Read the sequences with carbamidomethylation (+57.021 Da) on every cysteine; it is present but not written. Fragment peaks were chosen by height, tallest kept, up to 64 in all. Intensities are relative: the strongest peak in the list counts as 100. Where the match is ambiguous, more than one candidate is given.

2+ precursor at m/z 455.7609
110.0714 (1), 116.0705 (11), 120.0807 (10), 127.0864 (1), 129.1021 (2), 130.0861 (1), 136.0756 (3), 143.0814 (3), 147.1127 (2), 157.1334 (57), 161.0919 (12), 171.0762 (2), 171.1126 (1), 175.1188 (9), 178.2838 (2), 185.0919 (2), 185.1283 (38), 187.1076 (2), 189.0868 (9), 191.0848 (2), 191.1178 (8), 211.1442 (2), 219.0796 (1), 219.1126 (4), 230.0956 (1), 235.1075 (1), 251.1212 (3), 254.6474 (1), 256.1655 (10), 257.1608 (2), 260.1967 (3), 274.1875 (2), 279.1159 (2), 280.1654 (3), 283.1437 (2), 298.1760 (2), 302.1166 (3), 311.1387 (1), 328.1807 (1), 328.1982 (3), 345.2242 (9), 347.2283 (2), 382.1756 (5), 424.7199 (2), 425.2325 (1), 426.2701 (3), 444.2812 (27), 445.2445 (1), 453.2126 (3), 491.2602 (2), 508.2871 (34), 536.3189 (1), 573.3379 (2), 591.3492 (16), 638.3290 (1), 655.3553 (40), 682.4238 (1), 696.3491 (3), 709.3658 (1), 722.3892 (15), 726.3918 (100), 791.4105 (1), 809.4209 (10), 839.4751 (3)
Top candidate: ALAFYAVR, probability 99%
Chemical formula: C44H67N11O10; Monoisotopic mass: 909.5072 Da; Intensity explained: 69%; Cleavages seen: 7 of 7; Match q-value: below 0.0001; Observed mass: 909.507 Da; Order not fixed by the main ion series: none
Labelled peaks:
- y(1), 175.1188
- y(2), 274.1875
- y(3), 345.2242
- y(4), 508.2871
- y(4) 2+, 254.6474
- y(5), 655.3553
- y(5) 2+, 328.1807
- y(6), 726.3918
- y(7), 839.4751
- b(2), 185.1283
- b(3), 256.1655
- y(2)-NH3, 257.1608
- y(3)-NH3, 328.1982
- y(4)-NH3, 491.2602
- y(5)-NH3, 638.3290
- y(6)-NH3, 709.3658
- a(2), 157.1334
- int. AV, 171.1126
- int. AF-CO, 191.1178
- int. AF, 219.1126
- int. YA, 235.1075
- int. FY-CO, 283.1437
- int. FY, 311.1387
- int. AFY, 382.1756
- int. AFYA, 453.2126
- immonium F, 120.0807
- immonium Y, 136.0756

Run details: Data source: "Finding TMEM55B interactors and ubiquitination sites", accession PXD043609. Biological source: Homo sapiens. enzyme=trypsin. Instrument used: Orbitrap Fusion Lumos. Fragmentation used: HCD.